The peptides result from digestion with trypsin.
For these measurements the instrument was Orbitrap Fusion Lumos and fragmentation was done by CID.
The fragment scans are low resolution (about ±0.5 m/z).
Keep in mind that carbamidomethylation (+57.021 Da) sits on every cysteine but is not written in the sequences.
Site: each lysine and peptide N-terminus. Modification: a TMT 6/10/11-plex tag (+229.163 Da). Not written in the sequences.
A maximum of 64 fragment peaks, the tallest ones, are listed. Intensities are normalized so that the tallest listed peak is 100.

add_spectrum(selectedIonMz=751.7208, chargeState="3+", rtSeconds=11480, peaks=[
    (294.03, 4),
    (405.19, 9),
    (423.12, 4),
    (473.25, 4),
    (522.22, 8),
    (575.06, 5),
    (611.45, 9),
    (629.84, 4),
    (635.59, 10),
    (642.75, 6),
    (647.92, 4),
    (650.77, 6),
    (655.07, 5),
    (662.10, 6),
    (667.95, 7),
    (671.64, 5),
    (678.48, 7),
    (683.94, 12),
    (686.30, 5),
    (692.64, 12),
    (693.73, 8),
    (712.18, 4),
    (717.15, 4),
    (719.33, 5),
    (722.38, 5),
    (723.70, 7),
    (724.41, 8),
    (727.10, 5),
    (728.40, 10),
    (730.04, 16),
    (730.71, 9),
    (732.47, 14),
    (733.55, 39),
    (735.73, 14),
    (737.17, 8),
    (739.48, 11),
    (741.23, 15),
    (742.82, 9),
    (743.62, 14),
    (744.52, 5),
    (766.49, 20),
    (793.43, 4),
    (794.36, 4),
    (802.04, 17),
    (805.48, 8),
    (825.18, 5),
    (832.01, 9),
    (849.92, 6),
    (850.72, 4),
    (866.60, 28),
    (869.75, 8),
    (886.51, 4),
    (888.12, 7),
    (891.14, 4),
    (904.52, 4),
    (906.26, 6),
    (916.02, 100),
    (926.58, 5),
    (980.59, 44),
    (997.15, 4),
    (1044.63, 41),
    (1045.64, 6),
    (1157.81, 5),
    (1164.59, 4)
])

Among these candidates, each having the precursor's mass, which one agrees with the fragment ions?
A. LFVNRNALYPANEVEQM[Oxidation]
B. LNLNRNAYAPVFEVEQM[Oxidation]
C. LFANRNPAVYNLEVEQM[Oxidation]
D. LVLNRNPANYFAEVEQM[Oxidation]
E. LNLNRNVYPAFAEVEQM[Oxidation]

LVLNRNPANYFAEVEQM[Oxidation], choice D.

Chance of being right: 0.99
Fragment matches:
mz,ion
294.03,y2+
405.19,y3-H2O+
423.12,y3+
522.22,y4+
611.45,b9++
683.94,b10-H2O++
722.38,y6+
766.49,b11++
802.04,b12++
849.92,y14++
866.60,b13++
916.02,b14++
980.59,b15++
1044.63,b16++